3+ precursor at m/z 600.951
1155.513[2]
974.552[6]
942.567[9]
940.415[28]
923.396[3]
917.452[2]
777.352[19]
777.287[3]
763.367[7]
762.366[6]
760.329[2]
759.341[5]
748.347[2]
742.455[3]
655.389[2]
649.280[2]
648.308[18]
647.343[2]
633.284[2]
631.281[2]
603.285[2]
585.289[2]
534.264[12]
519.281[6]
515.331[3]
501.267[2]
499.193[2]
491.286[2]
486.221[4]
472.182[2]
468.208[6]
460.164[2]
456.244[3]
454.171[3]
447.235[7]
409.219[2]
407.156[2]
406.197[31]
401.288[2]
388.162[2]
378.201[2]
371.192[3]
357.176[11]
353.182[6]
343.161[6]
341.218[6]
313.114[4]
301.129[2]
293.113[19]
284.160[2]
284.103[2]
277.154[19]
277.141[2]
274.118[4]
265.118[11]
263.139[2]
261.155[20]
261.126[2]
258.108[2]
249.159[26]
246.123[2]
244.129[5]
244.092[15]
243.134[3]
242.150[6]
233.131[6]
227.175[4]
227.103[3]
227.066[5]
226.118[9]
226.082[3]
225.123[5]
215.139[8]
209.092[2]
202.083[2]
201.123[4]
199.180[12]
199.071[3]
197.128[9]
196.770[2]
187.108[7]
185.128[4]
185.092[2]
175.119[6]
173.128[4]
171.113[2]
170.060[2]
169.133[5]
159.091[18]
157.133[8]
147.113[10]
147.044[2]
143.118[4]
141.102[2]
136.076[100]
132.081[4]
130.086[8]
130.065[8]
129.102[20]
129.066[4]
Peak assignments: 129.102 -> y1-H2O+; 130.086 -> y1-NH3+; 136.076 -> Y immonium; 147.113 -> y1+; 159.091 -> W immonium; 202.083 -> internal-NS; 215.139 -> internal-EI-CO; 225.123 -> internal-EI-H2O; 242.150 -> internal-IQ; 243.134 -> internal-EI; 244.092 -> internal-QD; 244.129 -> y2-NH3+; 246.123 -> internal-SW-CO; 249.159 -> a2+; 261.155 -> y2+; 263.139 -> internal-VY; 265.118 -> internal-YE-CO; 274.118 -> internal-SW; 277.154 -> b2+; 293.113 -> internal-YE; 301.129 -> internal-WN; 343.161 -> internal-QDV; 353.182 -> internal-EIQ-H2O; 357.176 -> internal-IQD; 371.192 -> internal-EIQ; 378.201 -> a3+; 388.162 -> internal-NSW; 406.197 -> b3+; 407.156 -> internal-YEN; 447.235 -> y3+; 456.244 -> internal-IQDV; 486.221 -> internal-EIQD; 491.286 -> a4+; 501.267 -> b4-H2O+; 519.281 -> b4+; 534.264 -> y4+; 631.281 -> y5-NH3+; 647.343 -> b5+; 648.308 -> y5+; 759.341 -> y6-H2O+; 760.329 -> y6-NH3+; 762.366 -> b6+; 777.352 -> y6+; 923.396 -> y7-NH3+; 940.415 -> y7+
Peptide call: IYEIQDVYENSWNK - high, 99%
Mods: none; Calculated monoisotopic mass: 1799.8366 Da; Cleavages seen: 12 of 13; Protein: Eukaryotic translation initiation factor 3 subunit L (EIF3L, A0A8C4ETX0); Location: 88-101; Protein's organism: Dicentrarchus labrax; Precursor neutral mass: 1799.831 Da; Residues the ladder does not order: I1-Y2

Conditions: Sample origin: Dicentrarchus labrax. European seabass juveniles were fed plant-based diets with four dietary methionine levels (0.77%, 1%, 1.36% and 1.66% w/w; 1% is the reference diet) for 85 days in triplicate tanks. Liver proteomes of three fish per tank (nine per diet) were compared by label-free shotgun proteomics to assess the hepatic response to methionine supplementation. Conditions of this sample: material: liver; time: 85 days of feeding. Protein digestion was performed with trypsin. Data were collected on Q Exactive.